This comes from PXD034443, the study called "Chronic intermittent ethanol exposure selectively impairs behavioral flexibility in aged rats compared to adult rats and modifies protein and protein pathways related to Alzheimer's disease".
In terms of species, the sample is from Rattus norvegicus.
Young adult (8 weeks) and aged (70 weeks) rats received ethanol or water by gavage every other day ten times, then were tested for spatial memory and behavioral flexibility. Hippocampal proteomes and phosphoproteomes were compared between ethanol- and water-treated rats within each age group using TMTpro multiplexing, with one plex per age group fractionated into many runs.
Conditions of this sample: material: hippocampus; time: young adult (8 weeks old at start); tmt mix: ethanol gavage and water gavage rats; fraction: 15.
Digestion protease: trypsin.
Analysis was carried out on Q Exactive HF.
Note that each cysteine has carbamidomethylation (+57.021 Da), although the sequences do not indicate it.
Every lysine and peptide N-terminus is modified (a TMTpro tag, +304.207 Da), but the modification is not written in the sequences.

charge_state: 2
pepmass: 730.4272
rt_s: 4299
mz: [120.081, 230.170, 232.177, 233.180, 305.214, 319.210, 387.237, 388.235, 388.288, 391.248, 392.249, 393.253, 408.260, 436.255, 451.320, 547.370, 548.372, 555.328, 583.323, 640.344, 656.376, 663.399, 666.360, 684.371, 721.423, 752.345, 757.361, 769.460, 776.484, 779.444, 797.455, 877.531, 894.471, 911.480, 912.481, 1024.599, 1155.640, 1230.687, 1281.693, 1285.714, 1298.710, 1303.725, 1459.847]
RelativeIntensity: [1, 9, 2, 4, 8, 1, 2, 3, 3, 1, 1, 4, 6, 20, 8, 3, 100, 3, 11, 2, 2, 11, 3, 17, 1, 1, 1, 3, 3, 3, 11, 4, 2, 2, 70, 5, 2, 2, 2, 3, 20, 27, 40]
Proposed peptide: MFTIDPK, 0.99
PTMs: only the fixed ones; Elemental formula: C55[13C]14H112N10[15N]4O17S; Calculated mass: 1458.8402 Da; Precursor error: -0.2 ppm; Explained intensity: 78%; Protein: Microtubule-associated protein 2 (Map2, P15146); Precursor neutral mass: 1458.840 Da
Fragment assignments: 451.32: y1; 548.37: y2; 663.40: y3; 776.48: y4; 877.53: y5; 1024.60: y6; 436.26: b1; 583.32: b2; 684.37: b3; 797.46: b4; 912.48: b5; 666.36: b3-H2O; 779.44: b4-H2O; 894.47: b5-H2O; 408.26: a1; 555.33: a2; 656.38: a3; 769.46: a4; 721.42: p-H2O++; 1459.85: p; 120.08: immonium F; 305.21: tag ion